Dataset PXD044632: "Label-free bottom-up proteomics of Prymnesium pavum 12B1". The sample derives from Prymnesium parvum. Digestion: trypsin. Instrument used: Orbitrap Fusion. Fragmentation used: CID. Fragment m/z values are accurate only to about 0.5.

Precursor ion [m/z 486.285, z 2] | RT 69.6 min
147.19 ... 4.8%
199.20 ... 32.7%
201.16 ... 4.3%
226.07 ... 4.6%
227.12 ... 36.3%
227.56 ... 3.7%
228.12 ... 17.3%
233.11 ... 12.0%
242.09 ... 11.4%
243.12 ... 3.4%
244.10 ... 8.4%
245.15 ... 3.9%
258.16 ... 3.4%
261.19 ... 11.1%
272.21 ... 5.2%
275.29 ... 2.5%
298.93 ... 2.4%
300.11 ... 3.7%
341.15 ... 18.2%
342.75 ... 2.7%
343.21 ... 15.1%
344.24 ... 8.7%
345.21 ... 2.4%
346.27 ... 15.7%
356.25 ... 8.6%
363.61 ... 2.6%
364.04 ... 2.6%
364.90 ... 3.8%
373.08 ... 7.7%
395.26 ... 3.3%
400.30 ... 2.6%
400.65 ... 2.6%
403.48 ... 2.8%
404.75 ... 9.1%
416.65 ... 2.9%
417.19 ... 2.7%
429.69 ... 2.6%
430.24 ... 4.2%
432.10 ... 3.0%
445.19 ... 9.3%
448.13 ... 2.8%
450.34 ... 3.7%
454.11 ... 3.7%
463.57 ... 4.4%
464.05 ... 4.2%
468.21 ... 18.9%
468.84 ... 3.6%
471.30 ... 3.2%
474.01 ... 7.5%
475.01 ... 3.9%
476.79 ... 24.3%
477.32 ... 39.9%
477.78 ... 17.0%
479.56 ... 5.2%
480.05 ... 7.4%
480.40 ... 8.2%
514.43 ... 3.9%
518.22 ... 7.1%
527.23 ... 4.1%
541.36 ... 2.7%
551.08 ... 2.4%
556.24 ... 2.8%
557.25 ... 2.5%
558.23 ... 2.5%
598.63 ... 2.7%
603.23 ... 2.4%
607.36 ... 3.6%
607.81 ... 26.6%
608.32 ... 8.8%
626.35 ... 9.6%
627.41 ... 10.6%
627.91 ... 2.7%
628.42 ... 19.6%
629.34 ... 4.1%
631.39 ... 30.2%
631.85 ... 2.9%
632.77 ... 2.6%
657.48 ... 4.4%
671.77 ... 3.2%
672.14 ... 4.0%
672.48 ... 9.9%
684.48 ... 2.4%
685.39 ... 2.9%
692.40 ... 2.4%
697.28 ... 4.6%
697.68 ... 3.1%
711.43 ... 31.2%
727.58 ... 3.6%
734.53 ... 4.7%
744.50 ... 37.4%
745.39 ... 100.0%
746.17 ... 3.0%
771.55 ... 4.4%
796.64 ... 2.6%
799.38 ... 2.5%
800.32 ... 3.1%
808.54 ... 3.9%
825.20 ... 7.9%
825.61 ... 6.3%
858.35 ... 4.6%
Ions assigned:
- y1 +K, 147.19
- y3 +AQ, 346.27
- y4 +V, 445.19
- y5 +W, 631.39
- y6 +N, 745.39
- b2 +LL, 227.12
- b3 +N, 341.15
- b4 +W, 527.23
- b5 +V, 626.35
- y2-NH3, 258.16
- b5-H2O, 608.32
- a2, 199.20
- prec-H2O++, 477.32
Likeliest peptide: LLNWVAQK (99%)
Modifications: none
Chemical formula: C46H74N12O11
Calculated mass: 970.5600 Da
Share of listed intensity explained: 36%
Cleavages seen: 5 of 7
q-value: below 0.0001
Source protein: Beta-glucosidase (AB1Y20_022941, A0AB34JE33)
Measured neutral mass: 970.555 Da